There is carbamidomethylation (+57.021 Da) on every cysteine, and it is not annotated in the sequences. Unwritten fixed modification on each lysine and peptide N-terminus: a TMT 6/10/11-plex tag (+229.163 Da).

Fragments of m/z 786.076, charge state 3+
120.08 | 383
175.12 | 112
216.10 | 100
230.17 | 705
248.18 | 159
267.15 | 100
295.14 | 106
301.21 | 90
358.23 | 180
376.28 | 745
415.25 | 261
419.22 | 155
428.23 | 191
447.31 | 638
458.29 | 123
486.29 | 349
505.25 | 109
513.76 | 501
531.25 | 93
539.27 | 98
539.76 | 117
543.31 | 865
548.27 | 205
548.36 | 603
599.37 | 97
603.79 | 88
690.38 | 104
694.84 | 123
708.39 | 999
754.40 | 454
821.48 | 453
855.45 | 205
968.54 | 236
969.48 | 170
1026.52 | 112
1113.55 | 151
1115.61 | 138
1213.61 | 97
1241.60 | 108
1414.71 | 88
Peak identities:
- imm. F, 120.08
- int NT, 216.10
- tag ion, 230.17
- int FF-CO, 267.15
- int FF, 295.14
- b1, 301.21
- y1, 376.28
- b2, 415.25
- y2, 447.31
- a3, 458.29
- b3, 486.29
- b4, 543.31
- y3, 548.36
- y4-H2O, 690.38
- y4, 708.39
- b6, 754.40
- y5, 821.48
- b7, 855.45
- y6, 968.54
- b9, 1026.52
- b10, 1113.55
- y7, 1115.61
- a11, 1213.61
- b11, 1241.60
Top candidate: ANAGPNTNGSQFFICTAK (99%)
Modified residues: only the fixed ones; Calculated mass: 2355.2047 Da; Measured neutral mass: 2355.206 Da; Peptide ends: one end was not made by the enzyme; Order taken from the database: P5-N6, N8-G9

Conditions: The sample derives from Homo sapiens. Digest: trypsin. Mass spectrometer: Q Exactive. Fragmentation method: HCD.